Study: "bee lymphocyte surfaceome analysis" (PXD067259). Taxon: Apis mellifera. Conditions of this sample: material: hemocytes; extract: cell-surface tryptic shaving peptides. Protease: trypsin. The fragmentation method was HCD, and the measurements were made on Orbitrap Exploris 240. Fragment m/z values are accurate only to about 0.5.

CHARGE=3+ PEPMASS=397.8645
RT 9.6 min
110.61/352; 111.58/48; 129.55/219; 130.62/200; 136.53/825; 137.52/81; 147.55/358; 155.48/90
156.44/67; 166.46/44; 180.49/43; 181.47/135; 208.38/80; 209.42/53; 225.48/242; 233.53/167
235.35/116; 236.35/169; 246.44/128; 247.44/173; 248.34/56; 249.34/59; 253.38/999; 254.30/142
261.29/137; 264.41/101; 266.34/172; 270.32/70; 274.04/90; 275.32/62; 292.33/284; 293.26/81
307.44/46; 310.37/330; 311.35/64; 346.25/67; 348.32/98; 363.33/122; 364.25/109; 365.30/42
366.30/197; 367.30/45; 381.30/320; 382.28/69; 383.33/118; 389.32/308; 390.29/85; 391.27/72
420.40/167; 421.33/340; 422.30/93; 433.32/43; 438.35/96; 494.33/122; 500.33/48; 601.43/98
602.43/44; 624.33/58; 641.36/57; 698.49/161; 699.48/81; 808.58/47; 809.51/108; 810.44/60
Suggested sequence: LDHQPYQYK
How sure: confident
Not ruled out: none in contention
Mods: none
Formula: C55H78N14O16
Protein match: Hexamerin 110 (Hex110, A0A7M6UMR7)
Location: 513-521
Protein's organism: Apis mellifera
Precursor neutral mass: 1190.572 Da
Stretches of unproven order: L1-H3, Y8-K9
Labelled peaks: 292.33 y2-H2O, 310.37 y2, 348.32 b3-H2O, 366.30 b3, 367.30 b3 M+1, 421.33 y3-NH3, 422.30 y3-NH3 M+1, 438.35 y3, 494.33 b4, 601.43 y4, 602.43 y4 M+1, 698.49 y5, 699.48 y5 M+1, 809.51 y6-NH3, 810.44 y6-NH3 M+1